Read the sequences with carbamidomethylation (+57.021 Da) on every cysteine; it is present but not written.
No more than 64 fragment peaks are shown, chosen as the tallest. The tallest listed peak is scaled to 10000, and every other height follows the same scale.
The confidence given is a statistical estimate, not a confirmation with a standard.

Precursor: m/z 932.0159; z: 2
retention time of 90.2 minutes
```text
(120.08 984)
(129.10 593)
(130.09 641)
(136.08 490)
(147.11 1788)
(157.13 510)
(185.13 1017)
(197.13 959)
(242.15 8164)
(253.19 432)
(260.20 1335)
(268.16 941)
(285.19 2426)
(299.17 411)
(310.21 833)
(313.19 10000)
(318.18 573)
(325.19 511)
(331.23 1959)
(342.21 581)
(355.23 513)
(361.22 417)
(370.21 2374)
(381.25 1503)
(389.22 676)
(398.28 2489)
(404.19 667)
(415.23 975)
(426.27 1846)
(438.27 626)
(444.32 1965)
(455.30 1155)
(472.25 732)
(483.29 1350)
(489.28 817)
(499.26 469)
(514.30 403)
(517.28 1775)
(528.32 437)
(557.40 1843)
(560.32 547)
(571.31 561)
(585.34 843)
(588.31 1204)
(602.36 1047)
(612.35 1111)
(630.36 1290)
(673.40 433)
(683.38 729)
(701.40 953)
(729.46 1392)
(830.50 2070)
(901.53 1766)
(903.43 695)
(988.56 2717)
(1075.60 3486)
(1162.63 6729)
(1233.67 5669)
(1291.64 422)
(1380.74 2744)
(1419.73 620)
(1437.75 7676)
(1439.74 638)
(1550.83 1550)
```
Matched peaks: 313.19 b4 | 242.15 b3 | 1437.75 y15 | 1162.63 y12 | 1233.67 y13 | 1075.60 y11 | 1380.74 y14 | 988.56 y10 | 398.28 a5 | 285.19 a4 | 830.50 y8 | 444.32 y4 | 331.23 y3 | 426.27 b5 | 557.40 y5 | 147.11 y1 | 901.53 y9 | 1550.83 y16 | 483.29 b6 | 260.20 y2 | 630.36 b7 | 455.30 a6 | 612.35 b7-H2O | 602.36 a7 | 185.13 internal AL | 120.08 imm F | 701.40 b8 | 683.38 b8-H2O | 389.22 internal ALGF | 130.09 y1-NH3 | 129.10 y1-H2O | 318.18 internal LGF | 355.23 internal LALG | 157.13 internal AL-CO | 673.40 a8
Leading candidate: GALALGFASSSATGDILAIK, probability 99%
Modified residues: none; Molecular formula: C83H139N21O27; Calculated monoisotopic mass: 1862.0149 Da; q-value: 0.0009; Taxon: Marchantia polymorpha; Order not fixed by the main ion series: G1-L3, T13-D15

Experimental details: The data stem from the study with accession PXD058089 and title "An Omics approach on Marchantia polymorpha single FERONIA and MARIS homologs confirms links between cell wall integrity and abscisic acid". Organism(s): Marchantia polymorpha. Enzyme used for proteolysis: trypsin. Mass spectrometer: Q Exactive Plus. Fragmentation method: HCD.